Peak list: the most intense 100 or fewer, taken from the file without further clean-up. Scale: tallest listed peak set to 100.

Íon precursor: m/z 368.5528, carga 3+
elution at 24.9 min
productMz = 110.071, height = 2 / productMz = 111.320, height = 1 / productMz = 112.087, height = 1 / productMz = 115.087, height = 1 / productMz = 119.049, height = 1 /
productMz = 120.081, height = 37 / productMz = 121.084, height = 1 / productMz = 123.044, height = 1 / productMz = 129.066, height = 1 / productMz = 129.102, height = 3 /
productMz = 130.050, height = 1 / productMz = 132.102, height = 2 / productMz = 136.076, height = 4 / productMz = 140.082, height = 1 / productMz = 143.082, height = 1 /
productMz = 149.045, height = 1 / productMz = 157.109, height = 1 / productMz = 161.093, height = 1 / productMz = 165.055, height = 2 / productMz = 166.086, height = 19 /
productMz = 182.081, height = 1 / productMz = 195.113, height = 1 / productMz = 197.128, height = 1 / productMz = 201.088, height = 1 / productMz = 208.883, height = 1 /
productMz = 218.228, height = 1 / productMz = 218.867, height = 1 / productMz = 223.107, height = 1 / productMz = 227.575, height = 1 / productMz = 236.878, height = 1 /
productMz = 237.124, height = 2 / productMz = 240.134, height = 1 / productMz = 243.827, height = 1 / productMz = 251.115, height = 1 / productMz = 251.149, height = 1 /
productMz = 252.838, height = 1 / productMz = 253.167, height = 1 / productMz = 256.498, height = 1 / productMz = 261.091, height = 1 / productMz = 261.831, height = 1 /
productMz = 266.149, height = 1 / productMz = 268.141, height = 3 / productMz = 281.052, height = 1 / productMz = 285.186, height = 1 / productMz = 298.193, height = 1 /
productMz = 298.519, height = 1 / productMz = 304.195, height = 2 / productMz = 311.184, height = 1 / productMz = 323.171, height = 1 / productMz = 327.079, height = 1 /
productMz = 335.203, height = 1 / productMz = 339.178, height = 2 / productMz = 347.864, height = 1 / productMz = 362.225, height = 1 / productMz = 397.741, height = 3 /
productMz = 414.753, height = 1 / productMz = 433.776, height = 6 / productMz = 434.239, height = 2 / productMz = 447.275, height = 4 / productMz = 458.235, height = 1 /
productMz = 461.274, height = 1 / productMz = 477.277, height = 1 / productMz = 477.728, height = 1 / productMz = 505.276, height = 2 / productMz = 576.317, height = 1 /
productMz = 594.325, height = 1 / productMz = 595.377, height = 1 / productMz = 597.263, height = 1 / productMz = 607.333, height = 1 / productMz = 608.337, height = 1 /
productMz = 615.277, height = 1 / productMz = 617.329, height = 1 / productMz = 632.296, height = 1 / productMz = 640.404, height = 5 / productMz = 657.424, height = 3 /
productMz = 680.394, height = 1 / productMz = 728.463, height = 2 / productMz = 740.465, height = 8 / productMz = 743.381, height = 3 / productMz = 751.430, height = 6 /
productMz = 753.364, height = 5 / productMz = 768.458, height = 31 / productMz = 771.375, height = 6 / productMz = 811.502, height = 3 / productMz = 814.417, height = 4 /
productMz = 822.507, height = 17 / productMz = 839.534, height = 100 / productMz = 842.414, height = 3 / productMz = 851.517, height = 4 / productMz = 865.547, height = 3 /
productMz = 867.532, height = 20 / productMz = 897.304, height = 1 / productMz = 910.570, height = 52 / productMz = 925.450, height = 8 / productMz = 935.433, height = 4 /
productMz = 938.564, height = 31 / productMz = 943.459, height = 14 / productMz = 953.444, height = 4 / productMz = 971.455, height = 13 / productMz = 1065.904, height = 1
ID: RKQRAQVAF
Est. probability: 98%
PTMs: none
Chemical formula: C48H82N18O12
Monoisotopic mass: 1102.6360 Da
Precursor error: +0.6 ppm
Intensity explained: 64%
Bond coverage: 5 of 8
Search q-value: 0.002
Species: Homo sapiens
Interpreted peaks: 839.534 -> a7, 910.570 -> a8, 120.081 -> F immonium, 768.458 -> b6, 938.564 -> b8, 867.532 -> b7, 166.086 -> y1, 740.465 -> a6, 751.430 -> b6-NH3, 640.404 -> b5, 237.124 -> y2, 461.274 -> b8-NH3^2, 285.186 -> b4^2, 112.087 -> R-NH3 immonium, 121.084 -> F immonium M+1

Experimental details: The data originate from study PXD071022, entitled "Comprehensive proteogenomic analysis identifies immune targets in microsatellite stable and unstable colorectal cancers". The sample was sourced from Homo sapiens. The sample: material: primary tumor tissue (colon); clinical group: colorectal adenocarcinoma; extract: HLA class I peptides (W6/32 immunoprecipitation). No protease was used to prepare these peptides. Measured on Orbitrap Ascend.